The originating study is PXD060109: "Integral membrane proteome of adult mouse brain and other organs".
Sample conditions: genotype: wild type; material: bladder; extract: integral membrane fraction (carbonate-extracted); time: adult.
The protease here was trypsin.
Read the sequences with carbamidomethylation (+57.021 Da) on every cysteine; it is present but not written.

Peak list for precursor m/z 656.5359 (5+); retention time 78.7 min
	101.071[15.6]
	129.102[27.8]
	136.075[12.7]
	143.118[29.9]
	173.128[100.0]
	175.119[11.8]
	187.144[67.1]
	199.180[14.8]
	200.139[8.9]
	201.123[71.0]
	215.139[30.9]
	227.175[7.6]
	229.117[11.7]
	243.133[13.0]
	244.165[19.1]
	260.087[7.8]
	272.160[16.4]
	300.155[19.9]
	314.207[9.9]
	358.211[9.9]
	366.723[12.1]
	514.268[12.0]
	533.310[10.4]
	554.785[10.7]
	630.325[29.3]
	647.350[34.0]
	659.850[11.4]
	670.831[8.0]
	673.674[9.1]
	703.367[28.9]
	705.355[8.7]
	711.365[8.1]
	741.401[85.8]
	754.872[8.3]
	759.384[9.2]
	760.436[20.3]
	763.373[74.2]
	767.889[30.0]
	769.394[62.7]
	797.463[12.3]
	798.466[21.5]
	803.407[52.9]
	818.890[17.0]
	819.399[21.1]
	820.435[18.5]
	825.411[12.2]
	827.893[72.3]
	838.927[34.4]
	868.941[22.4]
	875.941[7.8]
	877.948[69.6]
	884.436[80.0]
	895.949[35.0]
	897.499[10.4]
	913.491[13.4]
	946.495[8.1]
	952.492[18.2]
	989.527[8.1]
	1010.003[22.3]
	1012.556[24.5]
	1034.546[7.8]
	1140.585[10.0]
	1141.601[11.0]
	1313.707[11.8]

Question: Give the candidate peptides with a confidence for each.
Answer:
1) KIYQNIQDGSLDLNAAESGVQHKPSAPQGGR - 99%

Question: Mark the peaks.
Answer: 101.071 imm(Q); 136.075 imm(Y); 175.119 y1; 260.087 internal DGS; 514.268 y5; 533.310 b4; 630.325 b5-NH3; 647.350 b5; 659.850 y13(2+); 673.674 y20(3+); 703.367 y14(2+); 711.365 y21(3+); 759.384 y23(3+); 760.436 b6; 767.889 y15(2+); 769.394 y8; 803.407 y16(2+); 838.927 y17(2+); 895.949 y18(2+); 952.492 y19(2+); 1010.003 y20(2+); 1034.546 y10